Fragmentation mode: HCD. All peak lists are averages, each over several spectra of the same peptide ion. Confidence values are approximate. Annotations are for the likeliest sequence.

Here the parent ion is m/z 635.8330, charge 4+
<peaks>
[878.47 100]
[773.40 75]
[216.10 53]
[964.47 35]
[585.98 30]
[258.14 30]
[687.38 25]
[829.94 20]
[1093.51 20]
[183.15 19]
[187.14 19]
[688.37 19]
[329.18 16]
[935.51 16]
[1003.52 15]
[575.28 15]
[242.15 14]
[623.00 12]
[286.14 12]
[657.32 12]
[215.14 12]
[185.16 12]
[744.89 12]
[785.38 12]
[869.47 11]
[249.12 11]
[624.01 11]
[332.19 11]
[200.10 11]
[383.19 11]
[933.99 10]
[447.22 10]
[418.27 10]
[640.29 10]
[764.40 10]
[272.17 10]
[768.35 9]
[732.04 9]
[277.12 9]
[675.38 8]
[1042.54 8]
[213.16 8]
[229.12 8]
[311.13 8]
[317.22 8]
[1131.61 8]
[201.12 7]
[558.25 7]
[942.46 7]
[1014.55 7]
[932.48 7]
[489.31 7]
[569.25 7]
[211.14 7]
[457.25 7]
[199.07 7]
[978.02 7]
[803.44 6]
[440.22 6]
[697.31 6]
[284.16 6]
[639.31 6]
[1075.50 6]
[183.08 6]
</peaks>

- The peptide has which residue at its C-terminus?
  Lysine, symbol K.

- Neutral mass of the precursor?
  2539.303 Da, calculated as (m/z − 1.00728) × 4.

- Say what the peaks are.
  y3 +GLK 317.22, y4 +T 418.27, y5 +A 489.31, y6 +W 675.38, y7 +Q 803.44, y8 +E 932.48, y9 +A 1003.52, y10 +K 1131.61, y13++ +NGK[+58.0055] 744.89, y14++ +G 773.40, y15++ +L 829.94, y16++ +P 878.47, y16+++ 585.98, y18++ +AQ 978.02, y19++ +E 1042.54, b2 +TN 216.10, b3 +L 329.18, b6 +QEA 657.32, b7 +Q 785.38, y4-NH3++ 201.12, y14-H2O++ 764.40, y17-NH3++ 933.99, b2-NH3 199.07, b5-NH3 569.25, b6-H2O 639.31, b6-NH3 640.29, b7-NH3 768.35, internal PL-CO 183.15, internal AQ 200.10, internal PL 211.14, internal LQ 242.15

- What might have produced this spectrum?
  TNLQEAQPLGNGK[+58.0055]KAEQWATGLK (99%)